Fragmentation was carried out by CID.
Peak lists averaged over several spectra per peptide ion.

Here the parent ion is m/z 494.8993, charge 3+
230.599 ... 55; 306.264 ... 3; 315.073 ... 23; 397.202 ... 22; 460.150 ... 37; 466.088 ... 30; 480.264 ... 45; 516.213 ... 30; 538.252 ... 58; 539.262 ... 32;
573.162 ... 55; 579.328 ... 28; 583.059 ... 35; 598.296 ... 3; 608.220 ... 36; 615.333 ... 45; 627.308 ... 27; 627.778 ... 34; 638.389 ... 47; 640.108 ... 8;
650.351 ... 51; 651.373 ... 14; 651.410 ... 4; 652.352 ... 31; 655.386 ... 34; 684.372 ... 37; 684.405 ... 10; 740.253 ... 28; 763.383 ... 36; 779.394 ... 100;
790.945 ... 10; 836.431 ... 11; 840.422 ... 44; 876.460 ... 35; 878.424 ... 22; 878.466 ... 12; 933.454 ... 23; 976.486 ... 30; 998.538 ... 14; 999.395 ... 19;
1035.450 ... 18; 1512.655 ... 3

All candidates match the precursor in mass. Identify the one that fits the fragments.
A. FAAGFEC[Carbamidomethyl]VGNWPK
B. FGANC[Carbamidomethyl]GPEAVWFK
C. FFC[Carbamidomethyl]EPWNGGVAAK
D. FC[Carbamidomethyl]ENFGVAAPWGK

The answer is B. Counting the matched b and y ions gives 0 for A, 6 for B, 0 for C and 0 for D.

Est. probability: 99%
Ions assigned:
* 397.202 = int PEAV
* 480.264 = y3
* 538.252 = y9-H2O++
* 579.328 = y4
* 650.351 = y5
* 779.394 = y6
* 876.460 = y7
* 933.454 = y8